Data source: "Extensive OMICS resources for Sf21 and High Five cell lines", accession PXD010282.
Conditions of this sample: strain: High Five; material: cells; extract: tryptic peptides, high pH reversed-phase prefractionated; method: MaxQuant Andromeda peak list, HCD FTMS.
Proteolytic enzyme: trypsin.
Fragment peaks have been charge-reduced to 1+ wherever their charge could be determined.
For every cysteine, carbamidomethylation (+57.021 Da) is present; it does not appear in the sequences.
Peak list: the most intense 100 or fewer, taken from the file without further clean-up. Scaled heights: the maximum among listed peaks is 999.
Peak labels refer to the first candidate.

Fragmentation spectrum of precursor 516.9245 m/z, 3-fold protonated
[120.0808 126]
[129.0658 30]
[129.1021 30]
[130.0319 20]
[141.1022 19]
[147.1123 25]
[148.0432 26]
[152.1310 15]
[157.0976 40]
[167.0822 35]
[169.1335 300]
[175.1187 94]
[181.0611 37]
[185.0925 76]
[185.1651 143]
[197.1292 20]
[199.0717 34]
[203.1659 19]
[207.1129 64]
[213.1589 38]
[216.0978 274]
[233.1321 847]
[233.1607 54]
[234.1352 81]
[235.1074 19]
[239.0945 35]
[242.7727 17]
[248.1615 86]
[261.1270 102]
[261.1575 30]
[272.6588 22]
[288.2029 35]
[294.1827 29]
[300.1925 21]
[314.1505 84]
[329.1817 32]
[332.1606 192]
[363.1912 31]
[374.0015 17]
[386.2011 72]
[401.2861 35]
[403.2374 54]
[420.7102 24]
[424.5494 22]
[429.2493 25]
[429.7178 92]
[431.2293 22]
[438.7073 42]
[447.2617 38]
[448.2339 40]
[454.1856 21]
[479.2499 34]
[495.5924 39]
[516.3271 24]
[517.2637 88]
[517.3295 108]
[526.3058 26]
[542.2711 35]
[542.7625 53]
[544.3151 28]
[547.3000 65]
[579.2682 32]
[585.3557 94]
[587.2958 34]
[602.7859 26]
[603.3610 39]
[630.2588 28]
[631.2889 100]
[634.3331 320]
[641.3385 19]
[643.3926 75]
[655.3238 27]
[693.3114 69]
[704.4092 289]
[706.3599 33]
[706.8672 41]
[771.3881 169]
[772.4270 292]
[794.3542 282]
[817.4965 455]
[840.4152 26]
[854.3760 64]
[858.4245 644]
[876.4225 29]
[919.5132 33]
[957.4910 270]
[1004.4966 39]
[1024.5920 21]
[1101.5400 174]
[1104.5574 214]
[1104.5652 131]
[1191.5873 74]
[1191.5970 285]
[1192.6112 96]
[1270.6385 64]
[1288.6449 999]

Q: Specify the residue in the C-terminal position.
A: Arginine [R].

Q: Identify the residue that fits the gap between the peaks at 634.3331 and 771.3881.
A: The interval measures 137.0550 and matches histidine (H), residue mass 137.0589.

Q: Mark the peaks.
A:
- 175.1187: y_1
- 448.2339: y_3
- 547.3000: y_4
- 634.3331: y_5
- 771.3881: y_6
- 386.2011: y_6++
- 858.4245: y_7
- 429.7178: y_7++
- 957.4910: y_8
- 479.2499: y_8++
- 1104.5574: y_9
- 1191.5873: y_10
- 1288.6449: y_11
- 261.1270: b_2
- 1101.5400: b_10
- 840.4152: y_7-H2O
- 420.7102: y_7-H2O++
- 587.2958: y_10-H2O++
- 1270.6385: y_11-H2O
- 197.1292: b_2-CH4SO
- 294.1827: b_3-CH4SO
- 542.2711: b_10-H2O++
- 233.1321: a_2
- 495.5924: parent-CH4SO+++
- 157.0976: internal-PS-CO
- 167.0822: internal-PS-H2O
- 185.0925: internal-PS
- 207.1129: internal-SF-CO
- 235.1074: internal-SF
- 314.1505: internal-PSF-H2O
- 332.1606: internal-PSF
- 431.2293: internal-PSFV
- 655.3238: internal-PSFVSH
- 120.0808: immonium F
- 234.1352: a_2 isotope

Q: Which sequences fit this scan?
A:
1. M(+15.99)LPSFVSHSVWSR, 0.99